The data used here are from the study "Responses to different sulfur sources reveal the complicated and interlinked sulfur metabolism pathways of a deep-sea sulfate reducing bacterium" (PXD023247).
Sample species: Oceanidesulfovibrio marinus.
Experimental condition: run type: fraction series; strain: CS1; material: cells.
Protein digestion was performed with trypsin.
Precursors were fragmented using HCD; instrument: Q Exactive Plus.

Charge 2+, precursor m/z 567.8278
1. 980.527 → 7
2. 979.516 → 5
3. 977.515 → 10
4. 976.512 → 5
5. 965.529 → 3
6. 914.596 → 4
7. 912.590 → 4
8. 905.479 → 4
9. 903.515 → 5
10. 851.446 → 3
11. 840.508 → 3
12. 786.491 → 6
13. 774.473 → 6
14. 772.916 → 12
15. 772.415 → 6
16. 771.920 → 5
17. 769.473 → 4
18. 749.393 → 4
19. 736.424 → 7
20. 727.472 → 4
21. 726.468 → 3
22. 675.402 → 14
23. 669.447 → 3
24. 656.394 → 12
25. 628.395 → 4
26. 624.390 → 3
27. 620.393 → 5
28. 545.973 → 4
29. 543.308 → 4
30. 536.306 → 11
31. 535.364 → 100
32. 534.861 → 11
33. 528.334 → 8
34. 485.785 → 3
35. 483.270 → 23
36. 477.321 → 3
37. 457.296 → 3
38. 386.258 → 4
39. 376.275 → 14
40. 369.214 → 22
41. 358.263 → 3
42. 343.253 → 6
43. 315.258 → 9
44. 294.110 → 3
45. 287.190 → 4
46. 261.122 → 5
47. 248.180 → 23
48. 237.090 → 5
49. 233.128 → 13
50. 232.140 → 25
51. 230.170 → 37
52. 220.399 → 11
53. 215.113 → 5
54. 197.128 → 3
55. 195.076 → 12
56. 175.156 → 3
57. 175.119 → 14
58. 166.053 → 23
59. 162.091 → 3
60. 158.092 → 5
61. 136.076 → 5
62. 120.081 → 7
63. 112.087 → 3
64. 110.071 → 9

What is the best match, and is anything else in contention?
[TMT6plex]-GVAAFVEGR
Certainty: 99%

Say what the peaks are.
175.12: y1; 232.14: y2; 749.39: y7; 287.19: b1; 386.26: b2; 457.30: b3; 528.33: b4; 675.40: b5; 774.47: b6; 903.52: b7; 158.09: y1-NH3; 215.11: y2-NH3; 358.26: a2; 112.09: imm. R-NH3; 120.08: imm. F; 230.17: tag ion

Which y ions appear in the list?
y1, y2 and y7.